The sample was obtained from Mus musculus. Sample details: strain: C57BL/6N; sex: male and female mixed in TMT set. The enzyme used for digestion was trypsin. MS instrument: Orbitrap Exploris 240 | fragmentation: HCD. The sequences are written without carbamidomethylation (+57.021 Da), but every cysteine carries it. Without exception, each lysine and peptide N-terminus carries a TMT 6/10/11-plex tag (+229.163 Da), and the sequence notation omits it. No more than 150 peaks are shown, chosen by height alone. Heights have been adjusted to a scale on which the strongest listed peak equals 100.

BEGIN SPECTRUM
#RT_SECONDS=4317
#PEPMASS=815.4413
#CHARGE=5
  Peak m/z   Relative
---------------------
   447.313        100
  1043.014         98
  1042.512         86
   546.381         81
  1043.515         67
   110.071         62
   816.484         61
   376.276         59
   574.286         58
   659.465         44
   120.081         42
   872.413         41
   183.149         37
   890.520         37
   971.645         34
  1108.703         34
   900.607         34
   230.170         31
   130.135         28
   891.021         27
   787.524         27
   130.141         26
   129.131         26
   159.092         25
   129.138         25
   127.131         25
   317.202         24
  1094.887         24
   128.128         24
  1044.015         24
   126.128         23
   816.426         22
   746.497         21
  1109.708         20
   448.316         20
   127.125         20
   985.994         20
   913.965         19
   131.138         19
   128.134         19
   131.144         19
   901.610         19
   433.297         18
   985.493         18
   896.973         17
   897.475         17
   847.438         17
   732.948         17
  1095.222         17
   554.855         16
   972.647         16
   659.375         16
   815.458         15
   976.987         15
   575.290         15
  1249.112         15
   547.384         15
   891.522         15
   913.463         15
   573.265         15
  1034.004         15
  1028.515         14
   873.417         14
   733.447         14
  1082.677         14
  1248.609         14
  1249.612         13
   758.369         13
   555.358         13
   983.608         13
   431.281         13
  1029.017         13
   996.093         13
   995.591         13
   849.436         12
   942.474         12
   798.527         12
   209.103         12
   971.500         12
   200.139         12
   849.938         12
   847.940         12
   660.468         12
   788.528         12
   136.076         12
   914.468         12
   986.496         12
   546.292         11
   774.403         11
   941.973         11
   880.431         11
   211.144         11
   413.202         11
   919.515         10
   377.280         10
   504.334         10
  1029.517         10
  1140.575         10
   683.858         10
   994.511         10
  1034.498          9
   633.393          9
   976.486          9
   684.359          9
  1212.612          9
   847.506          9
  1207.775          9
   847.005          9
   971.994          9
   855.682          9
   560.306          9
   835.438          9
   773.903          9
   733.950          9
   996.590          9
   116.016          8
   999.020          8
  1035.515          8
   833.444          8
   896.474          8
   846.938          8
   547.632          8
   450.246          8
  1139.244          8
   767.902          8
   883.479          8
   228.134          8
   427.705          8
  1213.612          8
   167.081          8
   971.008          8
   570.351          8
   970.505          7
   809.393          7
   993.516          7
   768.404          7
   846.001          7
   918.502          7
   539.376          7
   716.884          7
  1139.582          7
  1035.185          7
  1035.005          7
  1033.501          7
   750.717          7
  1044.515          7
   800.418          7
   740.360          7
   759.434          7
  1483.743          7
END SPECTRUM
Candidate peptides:
1. SPCPSNPIQRPAYQGSNPISDIWAVHALQIVAK (99%)
Modifications: only the fixed ones
Calculated monoisotopic mass: 4072.1722 Da
Error: -0.5 ppm
Backbone bonds with an ion: 24 of 32
From protein: Hydroxyacid-oxoacid transhydrogenase, mitochondrial (Adhfe1, Q8R0N6)
Taxon: Mus musculus
Measured neutral mass: 4072.170 Da
Peak assignments:
imm H: 110.071
tag reporter: 126.128
tag reporter: 127.125
tag reporter: 127.131
tag reporter: 128.128
tag reporter: 128.134
tag reporter: 129.131
tag reporter: 129.138
tag reporter: 130.135
tag reporter: 130.141
tag reporter: 131.138
tag reporter: 131.144
imm Y: 136.076
imm W: 159.092
PI-CO internal: 183.149
HA internal: 209.103
PI internal: 211.144
whole tag: 230.170
b_1: 317.202
y_1: 376.276
y_1 isotope: 377.280
PISD internal: 413.202
y_2: 447.313
y_2 isotope: 448.316
HALQ internal: 450.246
a_3: 546.292
y_3: 546.381
y_3 isotope: 547.384
y_8++: 554.855
y_8++ isotope: 555.358
b_3: 574.286
b_3 isotope: 575.290
y_4: 659.465
y_4 isotope: 660.468
b_10++: 683.858
b_10++ isotope: 684.359
y_11++: 732.948
y_11++ isotope: 733.447
y_11++ 2nd isotope: 733.950
b_5-H2O: 740.360
b_5: 758.369
b_12++: 767.902
b_12++ isotope: 768.404
y_5: 787.524
y_5 isotope: 788.528
y_13++: 847.005
y_13++ isotope: 847.506
b_13++: 849.436
b_13++ isotope: 849.938
b_6: 872.413
b_6 isotope: 873.417
y_14++: 890.520
y_14++ isotope: 891.021
y_14++ 2nd isotope: 891.522
y_6: 900.607
y_6 isotope: 901.610
b_14++: 913.463
b_14++ isotope: 913.965
b_14++ 2nd isotope: 914.468
b_15++: 941.973
b_15++ isotope: 942.474
y_7: 971.645
y_7 isotope: 972.647
b_16-H2O++: 976.486
b_16-H2O++ isotope: 976.987
b_16++: 985.493
b_16++ isotope: 985.994
b_16++ 2nd isotope: 986.496
y_16++: 995.591
y_16++ isotope: 996.093
y_16++ 2nd isotope: 996.590
b_17-H2O++: 1033.501
b_17-NH3++: 1034.004
b_17-NH3++ isotope: 1034.498
b_17-NH3++ 2nd isotope: 1035.005
b_17-NH3++ 3rd isotope: 1035.515
b_17++: 1042.512
b_17++ isotope: 1043.014
b_17++ 2nd isotope: 1043.515
b_17++ 3rd isotope: 1044.015
y_8: 1108.703
y_8 isotope: 1109.708
y_9: 1207.775
b_21++: 1248.609
b_21++ isotope: 1249.112
b_21++ 2nd isotope: 1249.612